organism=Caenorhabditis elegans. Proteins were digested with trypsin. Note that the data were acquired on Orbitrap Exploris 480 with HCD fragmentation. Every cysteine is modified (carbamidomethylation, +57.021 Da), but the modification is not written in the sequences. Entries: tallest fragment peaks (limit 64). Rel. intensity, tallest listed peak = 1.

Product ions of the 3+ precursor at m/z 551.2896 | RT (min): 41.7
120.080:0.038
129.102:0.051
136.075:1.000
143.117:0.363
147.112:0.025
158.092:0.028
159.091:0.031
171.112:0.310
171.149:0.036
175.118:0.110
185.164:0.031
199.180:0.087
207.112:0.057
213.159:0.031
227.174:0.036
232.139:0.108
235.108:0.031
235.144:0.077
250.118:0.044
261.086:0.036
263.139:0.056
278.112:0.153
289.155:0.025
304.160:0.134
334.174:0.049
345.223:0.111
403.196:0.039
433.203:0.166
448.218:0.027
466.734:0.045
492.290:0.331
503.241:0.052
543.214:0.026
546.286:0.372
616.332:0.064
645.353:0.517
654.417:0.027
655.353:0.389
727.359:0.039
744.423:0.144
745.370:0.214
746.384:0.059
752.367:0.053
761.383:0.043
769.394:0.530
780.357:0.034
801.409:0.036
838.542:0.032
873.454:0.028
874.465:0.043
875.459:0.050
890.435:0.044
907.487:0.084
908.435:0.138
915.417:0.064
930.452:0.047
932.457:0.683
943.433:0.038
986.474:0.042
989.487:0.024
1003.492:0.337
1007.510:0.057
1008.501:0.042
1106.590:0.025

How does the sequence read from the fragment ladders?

The neutral mass calculated from the precursor m/z 551.2896 and charge 3+ is 1650.847 Da.

y series, reading in from the C-terminus, initial value water plus a proton (19.018):
y1 175.118: +156.100 = R
y2 304.160: +129.042 = E
y3 433.203: +129.043 = E
y4 546.286: +113.083 = L/I
y5 645.353: +99.067 = V
y6 744.423: +99.070 = V
y7 907.487: +163.064 = Y
End of the y ladder to MH+: 744.37 = a stretch that the mass alone does not identify

With a proton (1.007) as the starting point, the b ladder from the N-terminus reads:
b 503.241: +502.234 = a stretch that the mass alone does not identify
b 616.332: +113.091 = L/I
b 745.370: +129.038 = E
b 908.435: +163.065 = Y
b 1007.510: +99.075 = V

Together the steps give (502.234 Da)LEYVVLEER, with each open stretch written as its mass. I and L are not distinguished.

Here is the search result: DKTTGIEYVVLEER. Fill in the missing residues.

502.234: DKTTG, 502.239 by calculation
Whole peptide: calculated 1650.846 Da, measured 1650.847.

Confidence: 99%
Fragment annotation: 136.075 (Y immonium), 158.092 (y1-17), 175.118 (y1), 304.160 (y2), 433.203 (y3), 503.241 (b5), 546.286 (y4), 616.332 (b6), 645.353 (y5), 727.359 (b7-18), 744.423 (y6), 745.370 (b7), 907.487 (y7), 908.435 (b8), 989.487 (b9-18), 1007.510 (b9)